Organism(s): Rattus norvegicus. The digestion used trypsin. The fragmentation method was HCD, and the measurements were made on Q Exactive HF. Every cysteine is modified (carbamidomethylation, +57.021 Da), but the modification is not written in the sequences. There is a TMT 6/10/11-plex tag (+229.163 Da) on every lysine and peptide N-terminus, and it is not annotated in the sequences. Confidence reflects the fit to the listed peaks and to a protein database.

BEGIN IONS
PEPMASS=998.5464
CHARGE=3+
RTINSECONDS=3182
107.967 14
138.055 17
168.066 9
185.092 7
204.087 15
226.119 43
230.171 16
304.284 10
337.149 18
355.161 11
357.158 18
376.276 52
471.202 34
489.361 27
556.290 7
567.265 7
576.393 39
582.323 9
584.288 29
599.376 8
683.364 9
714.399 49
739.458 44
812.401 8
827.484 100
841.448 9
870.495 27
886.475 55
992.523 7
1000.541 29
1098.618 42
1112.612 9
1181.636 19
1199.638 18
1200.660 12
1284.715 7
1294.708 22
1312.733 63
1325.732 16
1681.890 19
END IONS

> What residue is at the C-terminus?
K (lysine).

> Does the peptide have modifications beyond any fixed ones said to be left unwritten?
Nope.

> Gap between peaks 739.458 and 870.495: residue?
Difference 131.037, in line with methionine (M) (residue mass 131.040).

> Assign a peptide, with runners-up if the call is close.
QIQDLPSTSLPQMNLVEMYSLK
Probability correct: 99%

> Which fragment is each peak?
* 827.484 = b5
* 1312.733 = b10
* 376.276 = y1
* 714.399 = b4
* 739.458 = y4
* 226.119 = internal PQ
* 1098.618 = y7
* 576.393 = y3
* 471.202 = internal PQMN
* 584.288 = internal PQMNL
* 489.361 = y2
* 870.495 = y5
* 1294.708 = b10-H2O
* 1681.890 = y12
* 1181.636 = b9-H2O
* 1199.638 = b9
* 357.158 = internal PQM
* 1325.732 = y9
* 230.171 = whole tag
* 841.448 = y12++
* 1112.612 = b8
* 599.376 = b3
* 185.092 = internal PS

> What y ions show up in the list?
y1, y2, y3, y4, y5, y7, y9 and y12.